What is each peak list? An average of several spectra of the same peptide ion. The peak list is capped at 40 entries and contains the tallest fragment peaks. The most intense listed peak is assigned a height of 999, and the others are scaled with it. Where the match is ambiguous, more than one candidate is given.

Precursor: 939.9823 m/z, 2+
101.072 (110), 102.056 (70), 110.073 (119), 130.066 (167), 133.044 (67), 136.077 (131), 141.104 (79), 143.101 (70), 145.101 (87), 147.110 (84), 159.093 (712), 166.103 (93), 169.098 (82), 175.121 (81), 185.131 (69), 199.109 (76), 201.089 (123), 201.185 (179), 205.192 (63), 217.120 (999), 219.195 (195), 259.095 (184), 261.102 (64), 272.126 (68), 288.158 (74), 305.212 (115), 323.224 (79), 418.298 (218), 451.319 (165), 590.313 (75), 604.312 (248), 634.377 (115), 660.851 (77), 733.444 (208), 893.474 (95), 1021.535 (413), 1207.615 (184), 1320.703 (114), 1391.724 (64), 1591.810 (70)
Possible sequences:
- [iTRAQ8plex]-LSEVC[Carbamidomethyl]QWLAEAAPT	0.99
PTMs: an iTRAQ 8-plex tag on the N-terminus and carbamidomethylation on C5
Calculated monoisotopic mass: 1877.9500 Da
Source protein: Hydrogenase-1 operon protein HyaF (hyaF, P19932)
Species: Escherichia coli
Explained peaks: 217.12 (y2), 288.16 (y3), 418.30 (b1), 634.38 (b3), 733.44 (b4), 893.47 (b5), 1021.54 (b6), 1207.62 (b7), 1320.70 (b8), 1391.72 (b9), 1591.81 (b11), 102.06 (y1-H2O), 199.11 (y2-H2O), 141.10 (int. AP-CO), 169.10 (int. AP), 185.13 (int. LA), 201.09 (int. AE), 272.13 (int. AEA), 101.07 (imm. Q), 133.04 (imm. C(cam)), 159.09 (imm. W), 305.21 (whole tag)

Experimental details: The sample was prepared from Escherichia coli. Fragmentation mode: HCD.